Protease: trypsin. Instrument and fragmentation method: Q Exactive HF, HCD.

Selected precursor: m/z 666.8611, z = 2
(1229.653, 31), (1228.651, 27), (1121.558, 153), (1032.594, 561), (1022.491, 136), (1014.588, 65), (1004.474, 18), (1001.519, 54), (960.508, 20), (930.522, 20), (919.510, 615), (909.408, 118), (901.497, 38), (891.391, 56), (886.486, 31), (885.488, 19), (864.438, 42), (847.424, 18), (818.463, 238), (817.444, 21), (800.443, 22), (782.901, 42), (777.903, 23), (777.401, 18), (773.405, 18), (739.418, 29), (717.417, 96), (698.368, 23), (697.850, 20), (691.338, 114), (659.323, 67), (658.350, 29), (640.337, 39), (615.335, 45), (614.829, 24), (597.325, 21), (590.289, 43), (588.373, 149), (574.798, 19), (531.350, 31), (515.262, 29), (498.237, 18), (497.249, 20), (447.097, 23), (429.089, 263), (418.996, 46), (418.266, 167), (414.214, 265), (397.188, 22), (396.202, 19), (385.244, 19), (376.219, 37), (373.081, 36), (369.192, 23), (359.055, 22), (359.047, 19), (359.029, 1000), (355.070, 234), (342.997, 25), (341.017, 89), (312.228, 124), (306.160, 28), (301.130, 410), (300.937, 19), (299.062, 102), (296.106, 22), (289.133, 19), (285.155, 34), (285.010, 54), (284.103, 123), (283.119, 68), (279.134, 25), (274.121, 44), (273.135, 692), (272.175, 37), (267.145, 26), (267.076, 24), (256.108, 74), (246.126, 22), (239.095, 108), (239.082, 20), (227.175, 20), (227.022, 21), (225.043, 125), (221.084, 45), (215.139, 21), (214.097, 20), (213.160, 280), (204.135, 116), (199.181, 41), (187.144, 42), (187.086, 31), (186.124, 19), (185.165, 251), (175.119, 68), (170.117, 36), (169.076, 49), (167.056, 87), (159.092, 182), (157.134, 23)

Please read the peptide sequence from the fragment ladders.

Charge 2+ and m/z 666.8611 put the neutral mass of the precursor at 1331.708 Da.

y ladder, read from the C-terminal end, beginning with water plus a proton (19.018):
y2 204.135: +185.117 = perhaps G + K (order unknown)
y ion 418.266: +214.131 = perhaps L/I + T (order unknown)
y ion 531.350: +113.084 = L/I
y ion 588.373: +57.023 = G
y ion 717.417: +129.044 = E
y ion 818.463: +101.046 = T
y ion 919.510: +101.047 = T
y ion 1032.594: +113.084 = L/I
Going from the last y ion to the whole peptide (MH+): 300.12 = perhaps H + Y, or N + W (order unknown)

b series, N-terminal residue first, counted from a proton (1.007):
b2 301.130: +300.123 = perhaps H + Y, or N + W (order unknown)
b3 414.214: +113.084 = L/I
b4 515.262: +101.048 = T

Result: (300.123 Da)LTTEGL(214.131 Da)(185.117 Da), incomplete where a mass is shown. Leu and Ile weigh the same, so both are written L.

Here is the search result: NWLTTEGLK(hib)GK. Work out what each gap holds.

300.123 Da is NW, whose residues add up to 300.122.
214.131 Da is K(hib), whose residues add up to 214.132.
185.117 Da is GK, whose residues add up to 185.116.
Calculated mass 1331.709 Da; observed 1331.708 Da.

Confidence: 0.90
Peak labels: imm W = 159.092, y2-H2O+ = 186.124, int(LT-CO) = 187.144, y2+ = 204.135, int(LT) = 215.139, a2+ = 273.135, b2-H2O+ = 283.119, b2-NH3+ = 284.103, b2+ = 301.130, int(GLK(hib)) = 385.244, b3-H2O+ = 396.202, b3-NH3+ = 397.188, b3+ = 414.214, y3+ = 418.266, b4-H2O+ = 497.249, b4-NH3+ = 498.237, b4+ = 515.262, y4+ = 531.350, y5+ = 588.373, precursor-NH3++ = 658.350, y6+ = 717.417, y7+ = 818.463, y8-H2O+ = 901.497, y8+ = 919.510, y9-H2O+ = 1014.588, y9+ = 1032.594